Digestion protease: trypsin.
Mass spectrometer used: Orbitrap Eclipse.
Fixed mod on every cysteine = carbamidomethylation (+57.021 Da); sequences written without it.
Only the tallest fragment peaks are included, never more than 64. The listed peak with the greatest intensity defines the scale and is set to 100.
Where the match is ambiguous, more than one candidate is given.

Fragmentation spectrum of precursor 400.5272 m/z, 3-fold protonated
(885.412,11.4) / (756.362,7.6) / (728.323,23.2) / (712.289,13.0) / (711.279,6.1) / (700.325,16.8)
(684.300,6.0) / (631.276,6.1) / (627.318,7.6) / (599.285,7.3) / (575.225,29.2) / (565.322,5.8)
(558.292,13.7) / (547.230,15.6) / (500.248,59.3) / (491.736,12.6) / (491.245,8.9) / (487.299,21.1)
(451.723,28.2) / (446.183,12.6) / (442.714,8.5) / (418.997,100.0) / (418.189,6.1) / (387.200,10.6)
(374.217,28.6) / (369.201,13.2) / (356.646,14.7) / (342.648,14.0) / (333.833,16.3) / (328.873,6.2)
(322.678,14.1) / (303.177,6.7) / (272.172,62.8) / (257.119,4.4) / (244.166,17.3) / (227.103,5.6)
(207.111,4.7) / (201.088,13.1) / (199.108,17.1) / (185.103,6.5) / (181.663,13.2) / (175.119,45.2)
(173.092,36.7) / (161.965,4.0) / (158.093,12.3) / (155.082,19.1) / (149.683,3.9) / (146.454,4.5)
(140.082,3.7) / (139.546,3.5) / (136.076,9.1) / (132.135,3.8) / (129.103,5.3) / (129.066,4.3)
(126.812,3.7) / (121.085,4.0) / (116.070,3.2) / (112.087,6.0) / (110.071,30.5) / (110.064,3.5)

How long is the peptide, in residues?
10 residues long.

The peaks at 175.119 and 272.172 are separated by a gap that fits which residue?
For a gap of 97.053, the match is proline (P), with residue mass 97.053.

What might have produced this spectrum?
AEPEESREPR, probability 99%

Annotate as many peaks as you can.
immonium R-NH3 at 112.09, y1-NH3 at 158.09, a2 at 173.09, y1 at 175.12, b2 at 201.09, y2 at 272.17, y5++ at 322.68, y8+++ at 333.83, y6++ at 387.20, y7-H2O++ at 442.71, y7++ at 451.72, y8-H2O++ at 491.25, y8-NH3++ at 491.74, y8++ at 500.25, y5-NH3 at 627.32, internal-PEESRE at 728.32, y6-NH3 at 756.36, y7-NH3 at 885.41
Probable co-eluting peptide: RCEEHLAGAR [z=3] - y3 at 303.18, y4 at 374.22, b3 at 446.18, y5 at 487.30, b4 at 575.23, b5 at 712.29